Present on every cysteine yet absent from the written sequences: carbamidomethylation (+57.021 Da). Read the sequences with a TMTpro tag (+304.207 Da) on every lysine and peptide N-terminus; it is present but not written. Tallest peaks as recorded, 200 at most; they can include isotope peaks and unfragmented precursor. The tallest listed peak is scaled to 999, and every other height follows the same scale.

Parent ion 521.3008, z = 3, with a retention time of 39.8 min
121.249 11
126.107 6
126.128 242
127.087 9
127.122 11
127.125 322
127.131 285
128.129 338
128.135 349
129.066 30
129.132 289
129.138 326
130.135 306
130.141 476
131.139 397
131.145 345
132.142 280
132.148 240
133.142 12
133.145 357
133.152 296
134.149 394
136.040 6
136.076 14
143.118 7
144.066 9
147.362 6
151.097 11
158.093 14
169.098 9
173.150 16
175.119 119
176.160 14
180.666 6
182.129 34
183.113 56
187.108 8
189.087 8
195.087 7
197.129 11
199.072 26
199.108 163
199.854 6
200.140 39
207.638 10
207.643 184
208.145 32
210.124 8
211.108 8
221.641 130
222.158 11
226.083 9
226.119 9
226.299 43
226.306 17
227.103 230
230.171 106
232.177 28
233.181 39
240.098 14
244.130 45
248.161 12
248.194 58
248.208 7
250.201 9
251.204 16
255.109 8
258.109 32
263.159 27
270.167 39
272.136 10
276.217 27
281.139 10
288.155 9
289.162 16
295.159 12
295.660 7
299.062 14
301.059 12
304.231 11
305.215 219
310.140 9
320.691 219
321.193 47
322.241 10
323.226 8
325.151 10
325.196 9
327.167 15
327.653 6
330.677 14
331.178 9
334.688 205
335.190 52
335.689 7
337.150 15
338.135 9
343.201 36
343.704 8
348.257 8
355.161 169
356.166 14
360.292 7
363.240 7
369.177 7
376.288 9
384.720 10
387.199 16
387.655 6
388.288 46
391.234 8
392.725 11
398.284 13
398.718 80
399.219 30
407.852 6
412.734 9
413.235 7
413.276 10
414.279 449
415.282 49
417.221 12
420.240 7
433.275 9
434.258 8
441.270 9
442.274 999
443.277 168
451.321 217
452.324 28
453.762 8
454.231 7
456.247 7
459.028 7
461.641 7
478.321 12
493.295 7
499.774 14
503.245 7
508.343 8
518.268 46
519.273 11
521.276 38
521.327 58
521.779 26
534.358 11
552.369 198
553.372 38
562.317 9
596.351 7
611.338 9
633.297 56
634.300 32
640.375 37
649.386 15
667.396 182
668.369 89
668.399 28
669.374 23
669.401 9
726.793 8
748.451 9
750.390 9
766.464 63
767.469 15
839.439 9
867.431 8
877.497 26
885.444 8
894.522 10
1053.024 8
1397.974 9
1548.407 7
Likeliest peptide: HPEQVDTK
How sure: 99%
Modified residues: only the fixed ones | Formula: C56[13C]14H114N14[15N]4O21 | Error: +3.1 ppm | Share of listed intensity explained: 80% | Measured neutral mass: 1560.881 Da | Residues the ladder does not order: none
Annotated peaks:
- 126.128: tag reporter
- 127.122: tag reporter
- 127.125: tag reporter
- 127.131: tag reporter
- 128.129: tag reporter
- 128.135: tag reporter
- 129.132: tag reporter
- 129.138: tag reporter
- 130.135: tag reporter
- 130.141: tag reporter
- 131.139: tag reporter
- 131.145: tag reporter
- 132.142: tag reporter
- 132.148: tag reporter
- 133.142: tag reporter
- 133.145: tag reporter
- 133.152: tag reporter
- 134.149: tag reporter
- 199.108: int. PE-CO
- 221.641: b1++
- 227.103: int. PE
- 240.098: int. EQ-H2O
- 258.109: int. EQ
- 270.167: b2++
- 305.215: tag ion
- 325.196: y3-H2O++
- 334.688: b3++
- 335.190: b3++ 13C
- 335.689: b3++ 13C2
- 337.150: int. PEQ-H2O
- 355.161: int. PEQ
- 356.166: int. PEQ 13C
- 398.718: b4++
- 399.219: b4++ 13C
- 414.279: a1
- 415.282: a1 13C
- 442.274: b1
- 443.277: b1 13C
- 451.321: y1
- 452.324: y1 13C
- 454.231: int. PEQV
- 534.358: y2-H2O
- 552.369: y2
- 553.372: y2 13C
- 640.375: a3
- 649.386: y3-H2O
- 667.396: y3
- 668.369: b3
- 668.399: y3 13C
- 669.374: b3 13C
- 669.401: y3 13C2
- 748.451: y4-H2O
- 766.464: y4
- 767.469: y4 13C
- 894.522: y5

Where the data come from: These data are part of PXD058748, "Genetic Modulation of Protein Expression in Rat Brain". Organism of origin: Rattus norvegicus. Conditions of this sample: material: whole brain. Digest: trypsin. Instrument: Orbitrap Fusion, HCD.